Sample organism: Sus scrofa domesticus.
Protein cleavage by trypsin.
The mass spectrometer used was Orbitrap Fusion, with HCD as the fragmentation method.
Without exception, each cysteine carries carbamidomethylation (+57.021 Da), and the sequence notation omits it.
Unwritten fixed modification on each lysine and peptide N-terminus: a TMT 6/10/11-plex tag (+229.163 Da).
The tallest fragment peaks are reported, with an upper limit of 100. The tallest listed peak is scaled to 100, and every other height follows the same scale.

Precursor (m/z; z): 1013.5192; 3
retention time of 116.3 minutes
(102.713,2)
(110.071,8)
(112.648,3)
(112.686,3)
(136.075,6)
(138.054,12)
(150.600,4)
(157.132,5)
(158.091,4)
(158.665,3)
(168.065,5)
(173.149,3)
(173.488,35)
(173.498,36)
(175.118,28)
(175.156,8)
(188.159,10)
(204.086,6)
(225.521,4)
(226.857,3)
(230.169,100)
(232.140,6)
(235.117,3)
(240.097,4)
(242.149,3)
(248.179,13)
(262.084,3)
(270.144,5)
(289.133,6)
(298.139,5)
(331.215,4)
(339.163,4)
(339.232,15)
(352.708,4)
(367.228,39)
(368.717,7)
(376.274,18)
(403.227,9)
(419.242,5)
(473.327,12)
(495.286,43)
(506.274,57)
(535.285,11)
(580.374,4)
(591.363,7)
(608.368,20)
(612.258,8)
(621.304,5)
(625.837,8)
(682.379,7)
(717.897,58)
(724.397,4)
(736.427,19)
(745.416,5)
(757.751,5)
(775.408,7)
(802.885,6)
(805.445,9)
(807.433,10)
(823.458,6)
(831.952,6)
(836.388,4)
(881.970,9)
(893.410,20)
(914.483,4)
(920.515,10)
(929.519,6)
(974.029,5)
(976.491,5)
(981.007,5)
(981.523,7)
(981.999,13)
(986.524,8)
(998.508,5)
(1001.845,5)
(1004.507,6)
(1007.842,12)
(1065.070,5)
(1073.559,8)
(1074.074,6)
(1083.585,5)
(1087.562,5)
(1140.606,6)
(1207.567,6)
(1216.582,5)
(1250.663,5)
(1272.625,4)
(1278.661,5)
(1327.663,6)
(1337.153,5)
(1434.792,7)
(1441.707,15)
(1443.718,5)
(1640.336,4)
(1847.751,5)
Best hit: HQIQSYTCEIDALKGTNDSLMR, 99%
PTMs: only the fixed ones; Error: -0.3 ppm; Matched intensity: 59%; Backbone bonds with an ion: 18 of 21; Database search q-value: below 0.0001; Measured neutral mass: 3037.536 Da
Fragment ions: 230.169: tag ion, 717.897: y11(2+), 506.274: y4, 495.286: b2, 367.228: b1, 175.118: y1, 893.410: y8, 608.368: b3, 736.427: b4, 339.232: a1, 1007.842: parent-17(3+), 535.285: b7-18(2+), 805.445: b5-18, 403.227: b5-18(2+), 1073.559: b14(2+), 625.837: y9(2+), 986.524: b6, 110.071: Imm-H, 1434.792: y11, 775.408: y12(2+), 682.379: y10(2+), 368.717: b4(2+), 823.458: b5, 1327.663: y21-18(2+), 1207.567: y19-17(2+), 289.133: y2-17, 802.885: b11(2+), 831.952: y13(2+), 136.075: Imm-Y, 1087.562: b7, 419.242: y3, 621.304: y5, 1250.663: y9, 976.491: y15(2+), 580.374: a3, 836.388: y7, 1272.625: y20(2+), 158.091: y1-17, 242.149: internal-QI, 262.084: internal-TC